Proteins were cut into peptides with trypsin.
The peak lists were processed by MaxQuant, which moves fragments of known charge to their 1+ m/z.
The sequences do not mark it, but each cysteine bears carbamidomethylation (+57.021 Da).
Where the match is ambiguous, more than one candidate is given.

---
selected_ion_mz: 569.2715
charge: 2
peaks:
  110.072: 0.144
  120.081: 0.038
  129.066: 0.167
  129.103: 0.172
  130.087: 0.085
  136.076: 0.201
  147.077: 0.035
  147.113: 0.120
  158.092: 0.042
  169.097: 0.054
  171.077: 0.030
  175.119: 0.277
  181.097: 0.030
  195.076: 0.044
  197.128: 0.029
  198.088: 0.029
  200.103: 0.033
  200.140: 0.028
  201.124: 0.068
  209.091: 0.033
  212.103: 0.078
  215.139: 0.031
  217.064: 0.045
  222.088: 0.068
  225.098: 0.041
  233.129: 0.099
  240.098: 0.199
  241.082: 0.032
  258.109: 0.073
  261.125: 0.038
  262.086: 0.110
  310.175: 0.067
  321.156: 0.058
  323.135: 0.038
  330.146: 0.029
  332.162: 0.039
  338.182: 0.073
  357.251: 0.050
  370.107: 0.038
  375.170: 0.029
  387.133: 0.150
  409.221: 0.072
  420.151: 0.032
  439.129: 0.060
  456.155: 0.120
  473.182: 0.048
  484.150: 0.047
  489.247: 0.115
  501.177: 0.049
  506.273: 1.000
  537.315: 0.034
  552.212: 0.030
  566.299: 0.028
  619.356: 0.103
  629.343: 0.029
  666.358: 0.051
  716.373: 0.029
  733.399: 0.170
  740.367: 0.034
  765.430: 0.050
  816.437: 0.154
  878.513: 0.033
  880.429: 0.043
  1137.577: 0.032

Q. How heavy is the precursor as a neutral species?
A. 1136.528 Da, the result of (m/z minus 1.00728) times 2.

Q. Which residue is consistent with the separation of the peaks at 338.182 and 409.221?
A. The peaks are 71.039 apart, matching alanine (A) with residue mass 71.037.

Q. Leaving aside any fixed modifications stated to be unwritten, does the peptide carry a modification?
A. Yes, record oxidation on M3.

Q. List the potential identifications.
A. EQM[Oxidation]NIPAYR 99%

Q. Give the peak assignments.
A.
136.076  immonium Y
158.092  y1-NH3+
169.097  int. PA
175.119  y1+
240.098  b2-H2O+
241.082  b2-NH3+
258.109  b2+
262.086  int. M[Oxidation]N
321.156  y2-NH3+
332.162  int. PAY
338.182  y2+
375.170  int. M[Oxidation]NI
387.133  b3-H2O+
409.221  y3+
489.247  y4-NH3+
501.177  b4-H2O+
506.273  y4+
619.356  y5+
716.373  y6-NH3+
733.399  y6+
816.437  y7-CH4SO+
880.429  y7+